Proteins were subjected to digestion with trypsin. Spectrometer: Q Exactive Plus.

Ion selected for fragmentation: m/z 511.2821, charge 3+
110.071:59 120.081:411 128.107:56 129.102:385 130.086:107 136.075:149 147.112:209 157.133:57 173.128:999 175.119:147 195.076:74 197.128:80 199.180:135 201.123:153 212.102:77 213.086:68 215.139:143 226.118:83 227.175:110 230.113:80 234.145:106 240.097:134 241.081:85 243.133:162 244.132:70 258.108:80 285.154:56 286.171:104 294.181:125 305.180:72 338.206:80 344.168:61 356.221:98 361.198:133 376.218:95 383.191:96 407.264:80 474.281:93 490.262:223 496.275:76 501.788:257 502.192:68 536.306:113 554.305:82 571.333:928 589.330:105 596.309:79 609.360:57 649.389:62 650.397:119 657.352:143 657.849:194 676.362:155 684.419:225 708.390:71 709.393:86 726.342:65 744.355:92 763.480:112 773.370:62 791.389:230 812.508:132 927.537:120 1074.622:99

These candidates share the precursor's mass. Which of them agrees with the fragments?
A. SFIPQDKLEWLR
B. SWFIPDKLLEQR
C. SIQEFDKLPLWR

C fits best. b and y ions matched in the spectrum: 2 for A, 1 for B and 9 for C.

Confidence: 0.99
Matched peaks: 120.081 (imm(F)), 173.128 (a2), 175.119 (y1), 201.123 (b2), 230.113 (QE-CO internal), 240.097 (QE-H2O internal), 258.108 (QE internal), 286.171 (y4(2+)), 344.168 (y2-NH3), 361.198 (y2), 474.281 (y3), 554.305 (y4-NH3), 571.333 (y4), 657.352 (y10-H2O(2+)), 657.849 (y10-NH3(2+)), 684.419 (y5), 812.508 (y6), 927.537 (y7)